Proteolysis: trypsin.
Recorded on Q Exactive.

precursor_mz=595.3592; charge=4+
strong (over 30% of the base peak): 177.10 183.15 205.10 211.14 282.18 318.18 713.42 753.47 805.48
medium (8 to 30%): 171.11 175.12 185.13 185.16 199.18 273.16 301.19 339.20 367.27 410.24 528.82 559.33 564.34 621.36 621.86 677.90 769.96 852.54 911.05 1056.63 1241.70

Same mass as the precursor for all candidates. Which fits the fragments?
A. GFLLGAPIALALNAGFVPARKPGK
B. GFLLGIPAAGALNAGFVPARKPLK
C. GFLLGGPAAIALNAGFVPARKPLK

Answer: A
Matched ions (b and y): 15 for A, 4 for B and 2 for C.

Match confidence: 99%
Interpreted peaks: 301.19 is y3; 753.47 is y7; 852.54 is y8; 1056.63 is y10; 528.82 is y10^2; 564.34 is y11^2; 1241.70 is y12; 621.36 is y12^2; 677.90 is y13^2; 713.42 is y14^2; 769.96 is y15^2; 805.48 is y16^2; 205.10 is b2; 318.18 is b3; 559.33 is b6; 177.10 is a2; 171.11 is internal LG; 183.15 is internal PI-28; 185.13 is internal IA; 211.14 is internal PI; 282.18 is internal API; 339.20 is internal LGAP; 621.86 is y12^2+i